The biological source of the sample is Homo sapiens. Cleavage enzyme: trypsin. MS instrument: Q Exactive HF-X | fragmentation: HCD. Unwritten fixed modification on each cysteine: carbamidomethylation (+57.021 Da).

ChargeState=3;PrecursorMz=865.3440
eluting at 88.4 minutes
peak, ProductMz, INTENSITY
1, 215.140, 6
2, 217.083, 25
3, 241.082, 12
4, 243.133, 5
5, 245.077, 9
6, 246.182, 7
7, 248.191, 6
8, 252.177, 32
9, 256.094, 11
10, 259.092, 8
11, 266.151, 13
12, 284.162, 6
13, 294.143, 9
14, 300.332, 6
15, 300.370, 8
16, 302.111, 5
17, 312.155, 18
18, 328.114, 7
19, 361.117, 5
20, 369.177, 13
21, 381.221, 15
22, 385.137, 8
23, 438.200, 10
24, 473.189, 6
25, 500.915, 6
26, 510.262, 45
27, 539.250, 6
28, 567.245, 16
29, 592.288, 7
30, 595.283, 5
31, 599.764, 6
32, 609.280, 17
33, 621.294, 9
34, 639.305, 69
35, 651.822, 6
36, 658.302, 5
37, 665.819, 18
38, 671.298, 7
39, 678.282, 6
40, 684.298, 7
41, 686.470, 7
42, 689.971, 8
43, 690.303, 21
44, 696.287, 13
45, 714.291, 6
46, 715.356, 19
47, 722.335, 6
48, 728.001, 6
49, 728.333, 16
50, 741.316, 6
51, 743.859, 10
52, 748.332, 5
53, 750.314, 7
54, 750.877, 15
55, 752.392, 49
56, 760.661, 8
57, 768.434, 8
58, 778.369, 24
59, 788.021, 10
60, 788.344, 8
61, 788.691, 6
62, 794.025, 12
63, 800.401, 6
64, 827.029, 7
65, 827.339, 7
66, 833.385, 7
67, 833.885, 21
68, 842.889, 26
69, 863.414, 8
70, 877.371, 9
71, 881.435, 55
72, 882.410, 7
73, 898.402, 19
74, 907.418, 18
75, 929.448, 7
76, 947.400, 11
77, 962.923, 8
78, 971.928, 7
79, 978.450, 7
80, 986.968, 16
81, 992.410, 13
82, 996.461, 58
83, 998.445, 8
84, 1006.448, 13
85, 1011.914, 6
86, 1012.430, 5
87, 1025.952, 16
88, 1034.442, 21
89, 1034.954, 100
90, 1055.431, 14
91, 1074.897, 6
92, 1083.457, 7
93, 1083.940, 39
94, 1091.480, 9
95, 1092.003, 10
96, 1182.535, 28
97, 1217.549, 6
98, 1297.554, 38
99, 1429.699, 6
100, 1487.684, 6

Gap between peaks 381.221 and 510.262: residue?
Observed difference: 129.041. Matching residue: glutamate (E). Residue mass: 129.043.

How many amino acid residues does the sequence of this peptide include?
21 residues.

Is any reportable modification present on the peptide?
Yes, this peptide has phosphorylation on S5, phosphorylation on S9, a SILAC label on K11 and a heavy SILAC label on R21.

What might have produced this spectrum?
ESLGS[+79.9663]EEES[+79.9663]GK[+4.0251]DWDELEEEAR[+6.0201]
ID confidence: 99%

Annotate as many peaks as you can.
y2 252.177 | y3 381.221 | y4 510.262 | y5 639.305 | y6 752.392 | y7 881.435 | y8 996.461 | y9 1182.535 | y10 1297.554 | y11 1429.699 | y11^2+ 715.356 | y12^2+ 743.859 | b2 217.083 | y5-H2O 621.294 | y7-H2O 863.414 | y8-H2O 978.450 | y13-H3PO4^2+ 778.369 | y14-H3PO4^2+ 842.889 | y15-H3PO4^2+ 907.418 | y15-H2O^2+ 947.400 | y16-H3PO4^2+ 971.928 | y16-H2O^2+ 1011.914 | y17-H3PO4^2+ 1055.431 | y18-H3PO4^2+ 1083.940 | b3-H2O 312.155 | b4-H2O 369.177 | b7-H3PO4 714.291 | internal EL-CO 215.140 | internal EE-H2O 241.082 | internal EL 243.133 | internal DE 245.077 | internal EE 259.092

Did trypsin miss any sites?
None present.

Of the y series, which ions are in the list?
y2, y3, y4, y5, y6, y7, y8, y9, y10, y11 and y12.

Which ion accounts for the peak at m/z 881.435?
m/z 881.435 = y7; the last 7 residues (ELEEEAR), charge 1+.

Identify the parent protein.
FACT complex subunit SPT16 (SUPT16H, Q9Y5B9), residues 978 to 998.